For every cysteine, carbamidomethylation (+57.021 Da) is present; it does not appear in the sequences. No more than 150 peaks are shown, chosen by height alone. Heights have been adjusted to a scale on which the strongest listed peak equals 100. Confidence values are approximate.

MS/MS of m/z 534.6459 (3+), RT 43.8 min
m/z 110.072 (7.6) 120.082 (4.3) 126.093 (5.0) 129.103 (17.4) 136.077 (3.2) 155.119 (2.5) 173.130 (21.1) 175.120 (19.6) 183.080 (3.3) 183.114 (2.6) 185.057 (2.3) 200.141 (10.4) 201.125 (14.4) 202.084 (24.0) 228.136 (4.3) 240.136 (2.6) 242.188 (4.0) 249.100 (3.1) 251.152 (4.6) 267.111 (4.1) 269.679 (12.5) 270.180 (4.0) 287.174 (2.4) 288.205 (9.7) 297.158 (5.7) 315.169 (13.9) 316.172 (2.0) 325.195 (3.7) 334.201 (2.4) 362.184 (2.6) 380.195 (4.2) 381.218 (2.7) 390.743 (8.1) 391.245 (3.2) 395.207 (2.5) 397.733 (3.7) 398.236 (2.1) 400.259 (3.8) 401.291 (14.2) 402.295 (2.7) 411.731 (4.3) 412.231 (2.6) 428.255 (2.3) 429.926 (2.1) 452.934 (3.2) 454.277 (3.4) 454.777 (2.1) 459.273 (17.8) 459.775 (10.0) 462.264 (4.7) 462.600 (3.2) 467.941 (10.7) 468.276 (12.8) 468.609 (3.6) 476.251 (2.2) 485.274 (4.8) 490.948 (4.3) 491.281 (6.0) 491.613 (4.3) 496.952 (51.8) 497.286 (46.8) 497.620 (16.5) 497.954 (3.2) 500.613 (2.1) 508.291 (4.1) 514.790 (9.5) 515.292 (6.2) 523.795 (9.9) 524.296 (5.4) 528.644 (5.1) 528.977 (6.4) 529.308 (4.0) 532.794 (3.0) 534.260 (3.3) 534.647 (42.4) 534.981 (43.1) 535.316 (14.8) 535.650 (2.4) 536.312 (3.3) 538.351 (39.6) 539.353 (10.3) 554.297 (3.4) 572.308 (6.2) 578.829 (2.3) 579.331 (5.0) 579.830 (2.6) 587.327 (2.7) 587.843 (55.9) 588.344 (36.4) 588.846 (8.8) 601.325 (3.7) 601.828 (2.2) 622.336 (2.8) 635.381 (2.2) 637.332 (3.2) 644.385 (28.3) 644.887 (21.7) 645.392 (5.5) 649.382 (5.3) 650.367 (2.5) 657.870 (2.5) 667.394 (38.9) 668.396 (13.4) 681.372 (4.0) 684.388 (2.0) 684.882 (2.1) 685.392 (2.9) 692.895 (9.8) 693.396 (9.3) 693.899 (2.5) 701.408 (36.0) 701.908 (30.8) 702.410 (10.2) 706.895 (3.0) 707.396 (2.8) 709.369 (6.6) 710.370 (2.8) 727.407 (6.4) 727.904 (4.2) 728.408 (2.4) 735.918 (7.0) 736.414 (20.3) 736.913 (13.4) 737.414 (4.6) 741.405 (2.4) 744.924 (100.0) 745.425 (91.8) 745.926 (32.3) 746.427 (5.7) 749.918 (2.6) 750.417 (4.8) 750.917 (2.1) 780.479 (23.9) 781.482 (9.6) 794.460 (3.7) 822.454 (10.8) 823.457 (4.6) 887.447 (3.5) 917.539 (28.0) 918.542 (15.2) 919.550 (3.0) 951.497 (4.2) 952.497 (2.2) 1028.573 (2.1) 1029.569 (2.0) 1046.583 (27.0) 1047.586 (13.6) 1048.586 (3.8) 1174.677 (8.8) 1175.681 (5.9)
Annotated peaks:
175.120,y1+
288.205,y2+
401.291,y3+
538.351,y4+
269.679,y4++
667.394,y5+
334.201,y5++
780.479,y6+
390.743,y6++
917.539,y7+
459.273,y7++
1046.583,y8+
523.795,y8++
1174.677,y9+
587.843,y9++
644.385,y10++
429.926,y10+++
701.408,y11++
467.941,y11+++
744.924,y12++
496.952,y12+++
201.125,b2+
315.169,b3+
428.255,b4+
685.392,b6+
822.454,b7+
411.731,b7++
468.276,b8++
532.794,b9++
601.325,b10++
657.870,b11++
649.382,y5-H2O+
650.367,y5-NH3+
325.195,y5-H2O++
1028.573,y8-H2O+
514.790,y8-H2O++
579.331,y9-NH3++
635.381,y10-H2O++
692.895,y11-NH3++
735.918,y12-H2O++
736.414,y12-NH3++
183.114,b2-H2O+
297.158,b3-H2O+
173.130,a2+
287.174,a3+
400.259,a4+
794.460,a7+
528.644,p-H2O+++
528.977,p-NH3+++
534.647,p+++
200.141,int. NI-CO
202.084,int. SN
228.136,int. NI
242.188,int. IK
249.100,int. EH-H2O
251.152,int. HL
267.111,int. EH
362.184,int. EHL-H2O
380.195,int. EHL
395.207,int. KEH
485.274,int. NIKE
508.291,int. IKEH
110.072,imm. H
270.180,y4++ isotope
316.172,b3+ isotope
391.245,y6++ isotope
402.295,y3+ isotope
412.231,b7++ isotope
459.775,y7++ isotope
497.286,y12+++ isotope
497.620,y12+++ 2nd isotope
497.954,y12+++ 3rd isotope
515.292,y8-H2O++ isotope
524.296,y8++ isotope
529.308,p-NH3+++ isotope
534.981,p+++ isotope
535.316,p+++ 2nd isotope
535.650,p+++ 3rd isotope
539.353,y4+ isotope
579.830,y9-NH3++ isotope
588.344,y9++ isotope
588.846,y9++ 2nd isotope
601.828,b10++ isotope
644.887,y10++ isotope
645.392,y10++ 2nd isotope
668.396,y5+ isotope
693.396,y11-NH3++ isotope
693.899,y11-NH3++ 2nd isotope
701.908,y11++ isotope
702.410,y11++ 2nd isotope
736.913,y12-NH3++ isotope
737.414,y12-NH3++ 2nd isotope
745.425,y12++ isotope
745.926,y12++ 2nd isotope
746.427,y12++ 3rd isotope
781.482,y6+ isotope
823.457,b7+ isotope
918.542,y7+ isotope
919.550,y7+ 2nd isotope
1029.569,y8-H2O+ isotope
1047.586,y8+ isotope
1048.586,y8+ 2nd isotope
1175.681,y9+ isotope
Suggested sequence: ISNIKEHLEHLLR (very high, 99%)
Mods: none
Calculated mass: 1600.9049 Da
Mass error: +6.8 ppm
Intensity explained: 89%
Backbone bonds with an ion: 12 of 12
Measured neutral mass: 1600.916 Da

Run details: The sample comes from Homo sapiens. Protein digestion was performed with trypsin. The fragments were produced by HCD.